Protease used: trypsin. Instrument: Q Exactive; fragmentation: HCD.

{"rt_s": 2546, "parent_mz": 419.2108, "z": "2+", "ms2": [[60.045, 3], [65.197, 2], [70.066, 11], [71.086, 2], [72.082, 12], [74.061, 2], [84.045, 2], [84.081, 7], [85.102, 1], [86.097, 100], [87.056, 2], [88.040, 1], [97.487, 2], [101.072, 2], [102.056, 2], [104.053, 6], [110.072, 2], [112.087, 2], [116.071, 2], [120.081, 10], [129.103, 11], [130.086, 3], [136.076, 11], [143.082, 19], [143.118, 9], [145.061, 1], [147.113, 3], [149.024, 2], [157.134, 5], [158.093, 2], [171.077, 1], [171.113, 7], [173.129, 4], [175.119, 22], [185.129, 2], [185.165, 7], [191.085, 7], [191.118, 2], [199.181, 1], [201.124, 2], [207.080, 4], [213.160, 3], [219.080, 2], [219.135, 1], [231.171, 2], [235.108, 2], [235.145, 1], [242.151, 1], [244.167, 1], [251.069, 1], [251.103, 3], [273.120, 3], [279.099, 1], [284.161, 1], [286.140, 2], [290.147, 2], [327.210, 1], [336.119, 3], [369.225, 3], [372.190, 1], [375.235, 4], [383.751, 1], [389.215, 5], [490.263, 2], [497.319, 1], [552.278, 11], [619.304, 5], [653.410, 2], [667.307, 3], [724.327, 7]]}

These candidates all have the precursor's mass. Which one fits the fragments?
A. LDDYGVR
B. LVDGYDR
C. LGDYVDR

The answer is C.

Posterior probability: 0.99
Labelled peaks: 86.097 = imm(L/I), 175.119 = y1, 72.082 = imm(V), 552.278 = y4, 136.076 = imm(Y), 143.118 = a2, 724.327 = y6, 171.113 = b2, 389.215 = y3, 251.103 = int(DY-28), 336.119 = int(GDY), 667.307 = y5, 273.120 = y2-17, 158.093 = y1-17, 290.147 = y2, 286.140 = b3, 112.087 = imm(R-17), 279.099 = int(DY), 88.040 = imm(D), 372.190 = y3-17